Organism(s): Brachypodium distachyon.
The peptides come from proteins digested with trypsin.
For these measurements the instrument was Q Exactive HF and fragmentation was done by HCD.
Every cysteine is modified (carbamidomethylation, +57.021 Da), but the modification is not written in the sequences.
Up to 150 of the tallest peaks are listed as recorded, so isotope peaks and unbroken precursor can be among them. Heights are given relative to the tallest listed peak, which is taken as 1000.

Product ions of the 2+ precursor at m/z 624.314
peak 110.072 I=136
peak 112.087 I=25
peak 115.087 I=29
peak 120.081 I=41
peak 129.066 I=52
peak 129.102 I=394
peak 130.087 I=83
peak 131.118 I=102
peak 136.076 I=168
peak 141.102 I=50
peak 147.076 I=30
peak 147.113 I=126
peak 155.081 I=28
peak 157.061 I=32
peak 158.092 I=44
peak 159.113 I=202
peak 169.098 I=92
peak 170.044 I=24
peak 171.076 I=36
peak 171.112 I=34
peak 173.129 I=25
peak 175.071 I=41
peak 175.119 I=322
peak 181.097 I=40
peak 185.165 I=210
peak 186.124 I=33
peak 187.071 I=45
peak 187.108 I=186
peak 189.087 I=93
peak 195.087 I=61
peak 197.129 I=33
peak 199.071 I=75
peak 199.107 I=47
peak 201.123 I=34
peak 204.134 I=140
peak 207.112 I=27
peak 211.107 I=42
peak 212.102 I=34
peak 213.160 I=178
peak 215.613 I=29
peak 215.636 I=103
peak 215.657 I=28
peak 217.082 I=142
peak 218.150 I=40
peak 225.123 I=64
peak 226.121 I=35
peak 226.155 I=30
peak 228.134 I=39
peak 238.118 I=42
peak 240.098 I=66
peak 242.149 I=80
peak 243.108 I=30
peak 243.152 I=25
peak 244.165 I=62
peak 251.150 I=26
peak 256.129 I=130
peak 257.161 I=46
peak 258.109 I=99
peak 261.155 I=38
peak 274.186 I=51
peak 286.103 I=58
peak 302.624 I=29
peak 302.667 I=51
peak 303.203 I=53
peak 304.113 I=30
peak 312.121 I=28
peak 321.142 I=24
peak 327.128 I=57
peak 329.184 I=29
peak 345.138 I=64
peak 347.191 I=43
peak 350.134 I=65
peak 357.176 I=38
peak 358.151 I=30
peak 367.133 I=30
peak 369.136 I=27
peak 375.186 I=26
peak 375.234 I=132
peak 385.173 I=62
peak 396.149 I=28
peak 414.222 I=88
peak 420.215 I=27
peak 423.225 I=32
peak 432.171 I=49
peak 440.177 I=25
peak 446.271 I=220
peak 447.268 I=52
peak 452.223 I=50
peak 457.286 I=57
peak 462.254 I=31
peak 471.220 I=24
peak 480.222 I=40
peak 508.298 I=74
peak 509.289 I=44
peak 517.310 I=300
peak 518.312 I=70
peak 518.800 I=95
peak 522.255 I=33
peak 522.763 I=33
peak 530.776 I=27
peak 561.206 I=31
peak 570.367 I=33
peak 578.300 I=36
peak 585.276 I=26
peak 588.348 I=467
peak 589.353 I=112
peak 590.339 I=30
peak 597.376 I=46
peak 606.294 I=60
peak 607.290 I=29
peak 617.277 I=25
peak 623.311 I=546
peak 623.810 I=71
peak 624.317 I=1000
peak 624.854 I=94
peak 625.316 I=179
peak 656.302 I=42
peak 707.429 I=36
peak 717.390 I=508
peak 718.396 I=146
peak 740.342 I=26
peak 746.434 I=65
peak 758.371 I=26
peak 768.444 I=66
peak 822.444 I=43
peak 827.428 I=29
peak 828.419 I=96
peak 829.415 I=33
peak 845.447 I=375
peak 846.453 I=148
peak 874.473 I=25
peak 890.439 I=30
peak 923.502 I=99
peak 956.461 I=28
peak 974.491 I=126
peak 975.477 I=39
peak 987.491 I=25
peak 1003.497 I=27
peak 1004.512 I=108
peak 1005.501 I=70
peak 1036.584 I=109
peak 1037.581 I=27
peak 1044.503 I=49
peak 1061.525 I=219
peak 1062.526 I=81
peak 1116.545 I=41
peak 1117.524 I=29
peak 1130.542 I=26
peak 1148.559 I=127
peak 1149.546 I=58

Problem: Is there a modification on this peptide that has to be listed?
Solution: No modification to report.

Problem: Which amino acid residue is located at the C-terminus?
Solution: The residue is arginine (R).

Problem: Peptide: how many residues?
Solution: A total of 12 residues.

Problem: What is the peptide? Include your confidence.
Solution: VSSEQEAAATVR
Probability: 0.99

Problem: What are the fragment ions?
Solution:
624.32: precursor++
717.39: y7
588.35: y6
845.45: y8
175.12: y1
517.31: y5
446.27: y4
1061.53: y10
159.11: a2
187.11: b2
846.45: y8 13C
718.40: y7 13C
217.08: int(SE)
375.23: y3
256.13: b3-H2O
1148.56: y11
974.49: y9
589.35: y6 13C
258.11: int(EQ)
828.42: y8-NH3
189.09: int(SE-CO)
169.10: b2-H2O
414.22: y8-H2O++
1062.53: y10 13C
199.07: int(SE-H2O)
518.31: y5 13C
240.10: int(EQ-H2O)
345.14: int(SEQ)
385.17: b4-H2O
286.10: int(SSE-H2O)
327.13: int(SEQ-H2O)
274.19: y2
1044.50: y10-NH3
432.17: int(SSEQ)
257.16: y2-NH3
158.09: y1-NH3
175.07: int(SS)
201.12: int(TV)
829.42: y8-NH3 13C
522.26: y10-H2O++
423.23: y8++
157.06: int(SS-H2O)
304.11: int(SSE)
147.08: int(SS-CO)
827.43: y8-H2O
1130.54: y11-H2O
112.09: imm. R-NH3
173.13: int(TV-CO)

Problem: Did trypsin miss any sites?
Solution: Missed cleavages: none.

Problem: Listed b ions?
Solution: b2.

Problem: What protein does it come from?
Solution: Delta-aminolevulinic acid dehydratase (LOC100843029, I1GKA8), residues 46 to 57.

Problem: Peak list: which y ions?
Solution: y1, y2, y3, y4, y5, y6, y7, y8, y9, y10 and y11.